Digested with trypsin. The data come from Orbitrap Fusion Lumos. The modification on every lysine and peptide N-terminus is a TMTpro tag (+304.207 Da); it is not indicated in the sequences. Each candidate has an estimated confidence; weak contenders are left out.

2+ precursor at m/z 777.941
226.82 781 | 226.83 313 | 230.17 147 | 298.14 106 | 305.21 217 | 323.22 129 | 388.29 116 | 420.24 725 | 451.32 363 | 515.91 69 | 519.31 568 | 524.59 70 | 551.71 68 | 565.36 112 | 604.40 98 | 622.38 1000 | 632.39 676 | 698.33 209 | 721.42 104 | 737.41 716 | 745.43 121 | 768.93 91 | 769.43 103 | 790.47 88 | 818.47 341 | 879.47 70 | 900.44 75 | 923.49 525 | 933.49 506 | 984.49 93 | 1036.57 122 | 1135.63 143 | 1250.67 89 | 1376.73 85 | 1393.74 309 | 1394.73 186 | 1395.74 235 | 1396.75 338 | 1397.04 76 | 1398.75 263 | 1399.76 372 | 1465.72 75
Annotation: cleaved tag (305.21) | b1 (420.24) | y1 (451.32) | b2 (519.31) | y2 (565.36) | a3 (604.40) | y3 (622.38) | b3 (632.39) | y4 (737.41) | parent-H2O(2+) (768.93) | parent-NH3(2+) (769.43) | a4 (790.47) | b4 (818.47) | y5 (923.49) | b5 (933.49) | y6 (1036.57) | y7 (1135.63)
ID: DVIWN(+0.98)GNK, probability 99%
Modified residues: deamidation on N5
Theoretical neutral mass: 1553.8699 Da
Matched intensity: 59%
Bond coverage: 7 of 7
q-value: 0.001
Source protein: UvrABC system protein A (uvrA, Q6MRC9)
Location: 399-406
Order not shown by the fragments: none